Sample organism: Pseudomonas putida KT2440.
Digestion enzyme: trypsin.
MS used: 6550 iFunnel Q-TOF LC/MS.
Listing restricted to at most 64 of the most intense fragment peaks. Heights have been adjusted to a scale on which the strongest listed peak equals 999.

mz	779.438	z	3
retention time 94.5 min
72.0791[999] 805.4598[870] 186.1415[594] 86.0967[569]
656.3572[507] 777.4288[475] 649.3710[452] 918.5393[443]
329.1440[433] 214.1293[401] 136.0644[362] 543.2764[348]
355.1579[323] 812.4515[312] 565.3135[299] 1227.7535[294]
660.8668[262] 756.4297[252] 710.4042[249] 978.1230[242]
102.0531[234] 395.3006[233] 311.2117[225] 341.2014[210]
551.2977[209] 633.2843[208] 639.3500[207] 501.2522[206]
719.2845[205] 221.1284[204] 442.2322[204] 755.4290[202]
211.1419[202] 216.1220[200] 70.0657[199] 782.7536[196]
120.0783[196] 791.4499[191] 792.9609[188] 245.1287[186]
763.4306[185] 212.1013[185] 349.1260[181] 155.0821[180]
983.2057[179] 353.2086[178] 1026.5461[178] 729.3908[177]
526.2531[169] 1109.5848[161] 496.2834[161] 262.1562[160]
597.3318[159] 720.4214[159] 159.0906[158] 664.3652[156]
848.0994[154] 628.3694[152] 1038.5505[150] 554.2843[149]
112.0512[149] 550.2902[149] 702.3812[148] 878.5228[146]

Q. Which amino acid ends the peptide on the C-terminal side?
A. That is arginine (R).

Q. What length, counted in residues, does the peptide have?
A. Residue count: 22.

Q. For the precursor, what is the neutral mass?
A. With 1.00728 as the proton mass, (m/z − 1.00728) × 3 = 2335.292 Da.

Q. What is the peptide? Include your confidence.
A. NVDLTIVGPEAPLVIGVVDLFR - 0.99

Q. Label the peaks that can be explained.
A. 70.07 (imm. P); 72.08 (imm. V); 86.10 (imm. L/I); 120.08 (imm. F); 155.08 (int GP); 211.14 (int PL); 329.14 (b3); 442.23 (b4); 526.25 (b5-NH3); 543.28 (b5); 550.29 (y4); 628.37 (a6); 649.37 (y5); 656.36 (b6); 755.43 (b7); 791.45 (y15++); 805.46 (y7); 812.45 (b8); 918.54 (y8); 1038.55 (b10); 1109.58 (b11); 1227.75 (y11)

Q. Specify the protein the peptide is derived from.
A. Phosphoribosylamine--glycine ligase (purD, Q88DK2), residues 63 to 84.